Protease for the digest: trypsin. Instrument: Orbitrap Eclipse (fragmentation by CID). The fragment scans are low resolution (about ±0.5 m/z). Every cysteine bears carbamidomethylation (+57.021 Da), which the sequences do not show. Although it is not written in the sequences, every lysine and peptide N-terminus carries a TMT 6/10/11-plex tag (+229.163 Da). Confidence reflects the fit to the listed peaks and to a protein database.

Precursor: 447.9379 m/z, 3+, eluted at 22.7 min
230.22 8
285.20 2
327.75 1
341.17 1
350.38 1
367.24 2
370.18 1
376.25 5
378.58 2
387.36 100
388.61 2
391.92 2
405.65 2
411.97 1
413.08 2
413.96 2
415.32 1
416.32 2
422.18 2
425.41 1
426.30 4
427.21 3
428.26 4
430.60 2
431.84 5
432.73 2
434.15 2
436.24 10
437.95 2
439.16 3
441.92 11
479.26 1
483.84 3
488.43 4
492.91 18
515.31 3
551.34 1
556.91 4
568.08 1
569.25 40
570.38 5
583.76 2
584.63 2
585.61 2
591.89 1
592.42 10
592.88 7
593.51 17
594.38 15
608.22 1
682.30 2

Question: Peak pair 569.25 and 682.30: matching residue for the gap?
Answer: The gap amounts to 113.05; the matching residue is leucine or isoleucine (L/I) at residue mass 113.08.

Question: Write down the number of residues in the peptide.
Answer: The peptide has 7 residues.

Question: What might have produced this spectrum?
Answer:
- HSDLQRK	95%

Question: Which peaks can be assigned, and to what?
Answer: [(376.25, "y(1)"), (387.36, "y(4)^2"), (488.43, "y(6)^2"), (569.25, "b(3)"), (285.20, "b(3)^2"), (682.30, "b(4)"), (405.65, "b(5)^2"), (483.84, "b(6)^2"), (515.31, "y(2)-17"), (426.30, "a(2)"), (441.92, "prec-18^3"), (570.38, "b(3) isotope")]

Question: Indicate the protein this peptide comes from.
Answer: Small ribosomal subunit protein bS1m (Mrps28, Q9CY16), residues 59 to 65.

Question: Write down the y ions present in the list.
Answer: y1, y4 and y6.

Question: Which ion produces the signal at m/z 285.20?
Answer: m/z 285.20 is assigned as b(3)^2, that is, the first 3 residues (HSD), charge 2+.

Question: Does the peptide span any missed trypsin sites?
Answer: Missed sites: 1, after R6.